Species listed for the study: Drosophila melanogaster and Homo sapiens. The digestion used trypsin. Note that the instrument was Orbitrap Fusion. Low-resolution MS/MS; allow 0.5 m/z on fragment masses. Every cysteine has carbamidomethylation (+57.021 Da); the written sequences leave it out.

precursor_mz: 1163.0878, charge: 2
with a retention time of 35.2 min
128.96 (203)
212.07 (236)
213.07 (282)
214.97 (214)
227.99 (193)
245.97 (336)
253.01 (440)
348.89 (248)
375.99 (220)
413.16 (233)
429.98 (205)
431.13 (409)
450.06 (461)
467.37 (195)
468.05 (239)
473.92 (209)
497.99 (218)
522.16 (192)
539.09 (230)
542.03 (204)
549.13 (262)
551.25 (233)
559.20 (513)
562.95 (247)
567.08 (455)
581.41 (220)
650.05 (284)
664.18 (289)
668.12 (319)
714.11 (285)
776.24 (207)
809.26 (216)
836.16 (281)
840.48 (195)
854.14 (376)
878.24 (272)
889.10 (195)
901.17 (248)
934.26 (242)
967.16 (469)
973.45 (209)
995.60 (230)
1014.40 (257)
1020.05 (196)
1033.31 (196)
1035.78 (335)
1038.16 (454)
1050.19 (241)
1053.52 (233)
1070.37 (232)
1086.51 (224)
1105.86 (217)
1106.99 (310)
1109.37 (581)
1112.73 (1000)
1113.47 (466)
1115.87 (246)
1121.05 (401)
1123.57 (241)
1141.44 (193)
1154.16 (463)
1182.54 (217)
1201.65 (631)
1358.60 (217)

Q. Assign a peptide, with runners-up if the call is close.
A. HDNTVTWLASWIENVQGQVK
Match confidence: 99%

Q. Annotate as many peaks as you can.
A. y1-H2O (128.96), y2-H2O (227.99), y2 (245.97), b2 (253.01), b3-H2O (348.89), y4-H2O (413.16), y4 (431.13), b4-H2O (450.06), b4 (468.05), a5 (539.09), y5-NH3 (542.03), b5-H2O (549.13), y5 (559.20), b5 (567.08), b6-H2O (650.05), b6 (668.12), b7-H2O (836.16), b7 (854.14), y8 (901.17), b8 (967.16), y9 (1014.40), b9 (1038.16), prec-H2O(2+) (1154.16), y12 (1358.60)

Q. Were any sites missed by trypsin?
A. None.

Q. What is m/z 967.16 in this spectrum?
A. The peak at m/z 967.16 is assigned to b8, which represents the first 8 residues (HDNTVTWL), charge 1+.

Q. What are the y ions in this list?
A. y2, y4, y5, y8, y9 and y12.